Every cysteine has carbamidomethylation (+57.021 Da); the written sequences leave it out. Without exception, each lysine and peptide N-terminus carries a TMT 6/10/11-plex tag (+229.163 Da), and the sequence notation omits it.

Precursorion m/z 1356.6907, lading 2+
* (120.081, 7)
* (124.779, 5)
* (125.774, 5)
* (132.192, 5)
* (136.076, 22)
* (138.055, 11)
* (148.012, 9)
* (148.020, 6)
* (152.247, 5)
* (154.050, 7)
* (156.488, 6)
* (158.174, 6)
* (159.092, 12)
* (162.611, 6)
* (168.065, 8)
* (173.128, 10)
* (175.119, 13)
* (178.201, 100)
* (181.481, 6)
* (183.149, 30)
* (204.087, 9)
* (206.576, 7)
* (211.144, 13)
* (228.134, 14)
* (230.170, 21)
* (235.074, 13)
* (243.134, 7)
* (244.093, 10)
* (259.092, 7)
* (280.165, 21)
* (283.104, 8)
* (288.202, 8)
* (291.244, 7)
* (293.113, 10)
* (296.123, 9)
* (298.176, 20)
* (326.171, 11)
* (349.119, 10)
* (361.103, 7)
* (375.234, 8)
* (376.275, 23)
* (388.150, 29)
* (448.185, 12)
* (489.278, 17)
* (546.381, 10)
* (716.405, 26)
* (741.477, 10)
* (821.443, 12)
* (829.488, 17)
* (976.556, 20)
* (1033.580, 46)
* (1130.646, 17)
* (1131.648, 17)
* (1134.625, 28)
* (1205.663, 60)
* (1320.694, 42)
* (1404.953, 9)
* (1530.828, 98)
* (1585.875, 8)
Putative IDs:
1) M(ox)NVQGDYEPIDATGFININSLR	highly likely
Modified residues: oxidation on M1 | Elemental formula: C115[13C]4H187N30[15N]O39S | Error: +8.9 ppm | Species: Mus musculus | Order not shown by the fragments: M1-E8, P9-I10, N17-I18
What each peak is: 175.119 (y1); 288.202 (y2); 375.234 (y3); 489.278 (y4); 716.405 (y6); 829.488 (y7); 976.556 (y8); 1033.580 (y9); 1134.625 (y10); 1205.663 (y11); 1320.694 (y12); 1530.828 (y14); 183.149 (PI-CO internal); 211.144 (PI internal); 228.134 (VQ internal); 293.113 (YE internal); 326.171 (PID internal); 120.081 (Imm-F); 136.076 (Imm-Y); 230.170 (cleaved tag)

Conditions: Material from Mus musculus was analysed. Experimental condition: run type: fraction series; material: liver; genotype: Hlcs floxed; time: 24 h fasted; tmt mix: eGFP-injected control and iCre-injected Hlcs liver knockout; fraction: 16. The digestion used trypsin. Spectra were recorded on Orbitrap Fusion Lumos using HCD fragmentation.